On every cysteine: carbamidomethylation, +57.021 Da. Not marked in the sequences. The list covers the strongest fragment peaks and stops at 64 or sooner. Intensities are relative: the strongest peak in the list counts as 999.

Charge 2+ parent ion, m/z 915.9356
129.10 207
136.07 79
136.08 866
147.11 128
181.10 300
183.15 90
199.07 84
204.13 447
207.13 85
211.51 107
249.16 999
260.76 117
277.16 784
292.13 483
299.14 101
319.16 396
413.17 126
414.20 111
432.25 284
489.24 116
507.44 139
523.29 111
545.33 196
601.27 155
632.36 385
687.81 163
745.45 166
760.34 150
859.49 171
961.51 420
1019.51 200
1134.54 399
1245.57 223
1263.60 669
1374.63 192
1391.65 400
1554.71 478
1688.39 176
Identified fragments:
mz,ion
147.11,y1 +K
204.13,y2 +G
319.16,y3 +D
432.25,y4 +L
545.33,y5 +L
632.36,y6 +S
745.45,y7 +L
859.49,y8 +N
1019.51,y9 +C
1134.54,y10 +D
1263.60,y11 +E
1391.65,y12 +Q
1554.71,y13 +Y
277.16,b2 +IY
129.10,y1-H2O
1245.57,y11-H2O
1374.63,y12-NH3
687.81,y12-NH3²⁺
249.16,a2
292.13,YQ internal
136.08,Imm-Y
Hits: {"IYYQEDCNLSLLDGK": "very strong, 99%"}
PTMs: only the fixed ones
Molecular formula: C80H123N19O28S
Calculated mass: 1829.8506 Da
Bond coverage: 13 of 14
Taxon: Anaerostipes caccae
Measured neutral mass: 1829.857 Da
Order not fixed by the main ion series: I1-Y2

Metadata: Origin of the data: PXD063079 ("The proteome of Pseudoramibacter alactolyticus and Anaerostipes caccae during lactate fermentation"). The study's record names Anaerostipes caccae and Pseudoramibacter alactolyticus. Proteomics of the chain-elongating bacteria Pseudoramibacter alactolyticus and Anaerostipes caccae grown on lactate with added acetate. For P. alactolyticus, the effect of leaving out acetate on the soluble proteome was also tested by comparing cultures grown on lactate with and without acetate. Recorded for this sample: material: cells; time: mid-exponential phase. Cleaved with trypsin. Instrument and fragmentation method: Q Exactive, HCD.